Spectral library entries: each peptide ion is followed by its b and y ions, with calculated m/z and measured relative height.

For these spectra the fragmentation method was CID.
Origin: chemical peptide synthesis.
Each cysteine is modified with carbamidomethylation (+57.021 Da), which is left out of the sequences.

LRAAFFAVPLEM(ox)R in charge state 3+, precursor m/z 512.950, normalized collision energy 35
171.118   4 [b3++]
175.119   14 [y1]
226.102   4 [y3++]
270.192   4 [b2]
280.171   2 [b5++]
322.154   25 [y2]
331.171   804 [y5++]
341.230   15 [b3]
353.705   15 [b6++]
380.705   66 [y6++]
389.224   151 [b7++]
412.267   22 [b4]
416.223   13 [y7++]
438.758   796 [b8++]
451.197   41 [y3]
487.285   66 [b9++]
489.758   19 [y8++]
543.827   20 [b10++]
559.335   10 [b5]
563.292   5 [y9++]
564.281   26 [y4]
598.810   6 [y10++]
608.348   20 [b11++]
634.329   8 [y11++]
661.334   999 [y5]
681.866   7 [b12++]
706.404   13 [b6]
760.402   30 [y6]
777.441   182 [b7]
831.439   6 [y7]
876.509   267 [b8]
973.562   1 [b9]
978.508   1 [y8]
1086.646   1 [b10]

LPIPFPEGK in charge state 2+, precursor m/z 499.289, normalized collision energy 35
147.113   1 [y1]
204.134   70 [y2]
211.144   240 [b2]
215.618   1 [y4++]
289.153   3 [y5++]
324.228   210 [b3]
333.177   1 [y3]
337.679   65 [y6++]
394.221   178 [y7++]
421.281   6 [b4]
430.230   54 [y4]
442.747   247 [y8++]
568.349   22 [b5]
577.298   25 [y5]
665.402   2 [b6]
674.351   999 [y6]
787.435   166 [y7]
794.445   124 [b7]
851.466   7 [b8]
884.488   37 [y8]

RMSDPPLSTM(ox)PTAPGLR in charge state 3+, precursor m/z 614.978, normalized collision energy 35
175.119   15 [y1]
188.094   2 [b3++]
221.642   8 [y4++]
257.161   27 [y5++]
288.149   21 [b2]
288.203   21 [y2]
294.134   20 [b5++]
342.660   46 [b6++]
345.224   22 [y3]
356.211   360 [y7++]
375.181   27 [b3]
399.202   68 [b7++]
429.729   129 [y8++]
442.277   210 [y4]
480.253   127 [y9++]
490.208   128 [b4]
493.242   109 [b9++]
513.314   105 [y5]
523.769   116 [y10++]
566.760   464 [b10++]
580.311   86 [y11++]
587.261   305 [b5]
614.362   1 [y6]
615.286   3 [b11++]
665.810   45 [b12++]
677.363   94 [y13++]
684.313   43 [b6]
701.329   232 [b13++]
711.415   999 [y7]
778.366   27 [b15++]
778.393   27 [y15++]
797.397   177 [b7]
834.908   34 [b16++]
858.450   152 [y8]
884.429   99 [b8]
959.498   24 [y9]
985.477   93 [b9]
1046.530   16 [y10]
1132.513   139 [b10]
1159.614   1 [y11]
1229.565   2 [b11]
1330.613   2 [b12]
1401.650   3 [b13]

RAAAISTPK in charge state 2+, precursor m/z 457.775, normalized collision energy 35
147.113   343 [y1]
228.146   328 [b2]
242.156   142 [b5++]
244.166   110 [y2]
273.168   40 [y5++]
299.183   71 [b3]
336.195   192 [b7++]
370.220   74 [b4]
379.724   81 [y8++]
432.245   114 [y4]
483.304   19 [b5]
545.329   78 [y5]
570.336   43 [b6]
616.366   67 [y6]
671.383   551 [b7]
687.404   488 [y7]
758.441   21 [y8]
768.436   999 [b8]

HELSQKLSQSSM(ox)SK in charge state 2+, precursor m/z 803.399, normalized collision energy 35
234.145   16 [y2]
267.109   534 [b2]
380.193   242 [b3]
381.180   71 [y3]
442.213   11 [y8++]
467.225   135 [b4]
468.212   173 [y4]
506.261   21 [y9++]
526.280   30 [b9++]
555.244   303 [y5]
569.796   15 [b10++]
570.290   11 [y10++]
595.283   360 [b5]
613.312   60 [b11++]
613.806   60 [y11++]
670.348   342 [y12++]
683.303   132 [y6]
686.830   61 [b12++]
723.378   503 [b6]
730.346   154 [b13++]
734.869   404 [y13++]
770.335   999 [y7]
836.462   300 [b7]
883.419   627 [y8]
923.495   209 [b8]
1011.514   439 [y9]
1051.553   300 [b9]
1138.585   146 [b10]
1139.573   253 [y10]
1225.617   128 [b11]
1226.604   636 [y11]
1339.689   910 [y12]
1372.653   37 [b12]
1459.685   24 [b13]
1468.731   72 [y13]

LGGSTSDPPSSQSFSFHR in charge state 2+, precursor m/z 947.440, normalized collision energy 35
312.178   8 [y2]
315.166   6 [b4]
416.214   5 [b5]
459.246   20 [y3]
503.246   11 [b6]
541.754   6 [y9++]
546.278   40 [y4]
590.281   28 [y10++]
618.273   232 [b7]
638.807   297 [y11++]
693.347   20 [y5]
696.321   17 [y12++]
715.326   7 [b8]
739.837   10 [y13++]
780.379   40 [y6]
790.360   13 [y14++]
812.378   13 [b9]
833.876   328 [y15++]
860.384   7 [b17++]
862.387   34 [y16++]
899.411   23 [b10]
908.437   28 [y7]
986.443   15 [b11]
995.469   37 [y8]
1082.501   27 [y9]
1114.501   15 [b12]
1179.554   36 [y10]
1201.533   8 [b13]
1276.607   999 [y11]
1348.602   12 [b14]
1391.634   21 [y12]
1435.634   8 [b15]
1478.666   10 [y13]
1579.714   5 [y14]
1582.702   7 [b16]
1666.746   5 [y15]
1719.761   20 [b17]